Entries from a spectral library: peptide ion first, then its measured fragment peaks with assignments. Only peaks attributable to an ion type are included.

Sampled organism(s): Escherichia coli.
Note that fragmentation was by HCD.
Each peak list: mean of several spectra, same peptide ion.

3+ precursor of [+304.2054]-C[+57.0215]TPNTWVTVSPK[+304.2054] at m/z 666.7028
159.093 (1.000) "imm. W"
274.689 (0.171) "y2(2+)"
305.211 (0.276) "tag ion"
451.318 (0.567) "y1"
465.245 (0.163) "b1"
548.363 (0.502) "y2"
566.290 (0.294) "b2"
635.406 (0.217) "y3"
777.388 (0.145) "b4"
860.424 (0.160) "b5-H2O"
878.438 (0.300) "b5"
Estimated confidence: very strong

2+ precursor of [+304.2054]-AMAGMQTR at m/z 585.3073
104.054 (0.340) "imm. M"
158.093 (0.326) "y1-NH3"
175.120 (0.651) "y1"
305.211 (0.581) "tag ion"
376.248 (1.000) "b1"
635.351 (0.314) "b4"
663.325 (0.346) "y6"
794.364 (0.414) "y7"
Estimated confidence: very strong

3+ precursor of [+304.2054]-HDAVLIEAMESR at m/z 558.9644
104.054 (0.083) "imm. M"
110.072 (0.504) "imm. H"
158.094 (0.082) "y1-NH3"
175.121 (0.174) "y1"
221.639 (0.271) "b1(2+)"
245.126 (0.064) "y2-NH3"
262.153 (0.209) "y2"
279.154 (1.000) "b2(2+)"
305.213 (0.112) "tag ion"
314.173 (0.081) "IEA internal"
314.672 (0.925) "b3(2+)"
364.207 (0.260) "b4(2+)"
442.274 (0.088) "b1"
557.301 (0.116) "b2"
593.277 (0.212) "y5"
628.338 (0.165) "b3"
722.320 (0.276) "y6"
727.408 (0.147) "b4"
835.406 (0.206) "y7"
948.490 (0.150) "y8"
Estimated confidence: very strong